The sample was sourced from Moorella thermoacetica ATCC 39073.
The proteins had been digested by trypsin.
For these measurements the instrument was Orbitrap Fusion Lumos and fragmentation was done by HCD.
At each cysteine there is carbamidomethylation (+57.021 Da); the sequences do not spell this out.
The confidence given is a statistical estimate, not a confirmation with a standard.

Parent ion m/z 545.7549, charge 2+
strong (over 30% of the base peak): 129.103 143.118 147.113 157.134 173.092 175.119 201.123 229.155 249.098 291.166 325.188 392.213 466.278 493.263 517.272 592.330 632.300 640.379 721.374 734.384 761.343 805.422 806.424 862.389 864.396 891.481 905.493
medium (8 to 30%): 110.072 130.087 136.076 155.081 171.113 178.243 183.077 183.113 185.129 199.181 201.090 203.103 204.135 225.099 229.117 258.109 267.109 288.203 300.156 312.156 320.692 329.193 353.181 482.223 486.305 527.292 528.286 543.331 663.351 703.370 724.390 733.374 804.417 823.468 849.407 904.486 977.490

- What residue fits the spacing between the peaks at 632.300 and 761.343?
  The gap amounts to 129.043; the matching residue is glutamate (E) at residue mass 129.043.

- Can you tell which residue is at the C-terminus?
  Residue: arginine (R).

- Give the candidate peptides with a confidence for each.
  DLTEDEVNR [0.99]

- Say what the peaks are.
  175.119 is y1, 201.123 is a2, 229.117 is b2, 312.156 is b3-H2O, 517.272 is y4, 632.300 is y5, 761.343 is y6, 862.389 is y7
Probably co-isolated: EAGLEVTTSGK [z=2] - 147.113 is y1, 204.135 is y2, 258.109 is b3, 291.166 is y3, 392.213 is y4, 493.263 is y5, 592.330 is y6, 721.374 is y7, 891.481 is y9